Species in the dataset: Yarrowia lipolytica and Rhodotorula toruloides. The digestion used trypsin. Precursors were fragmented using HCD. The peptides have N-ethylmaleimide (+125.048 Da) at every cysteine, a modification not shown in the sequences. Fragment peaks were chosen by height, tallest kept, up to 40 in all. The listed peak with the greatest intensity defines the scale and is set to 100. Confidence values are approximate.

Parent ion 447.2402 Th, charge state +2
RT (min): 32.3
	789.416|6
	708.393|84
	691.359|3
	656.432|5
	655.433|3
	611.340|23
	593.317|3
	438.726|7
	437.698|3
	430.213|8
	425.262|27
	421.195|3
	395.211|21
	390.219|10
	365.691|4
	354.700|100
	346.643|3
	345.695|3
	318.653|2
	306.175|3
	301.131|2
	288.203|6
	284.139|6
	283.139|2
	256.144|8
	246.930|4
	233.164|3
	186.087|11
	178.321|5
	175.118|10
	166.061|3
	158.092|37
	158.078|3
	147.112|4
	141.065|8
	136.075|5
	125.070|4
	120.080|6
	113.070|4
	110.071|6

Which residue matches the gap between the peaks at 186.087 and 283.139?
With a residue mass of 97.053, proline (P) matches the gap of 97.052.

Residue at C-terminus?
Arginine, R.

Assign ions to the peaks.
354.700	y5^2
708.393	y5
158.092	a2
425.262	y3
611.340	y4
186.087	b2
175.118	y1
390.219	y6^2
256.144	int(PW-28)
438.726	parent-17^2
288.203	y2
110.071	imm(H)
284.139	int(PW)
306.175	y4^2
421.195	int(PWH)
283.139	b3

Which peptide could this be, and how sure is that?
- NAPWHIR (confidence 99%)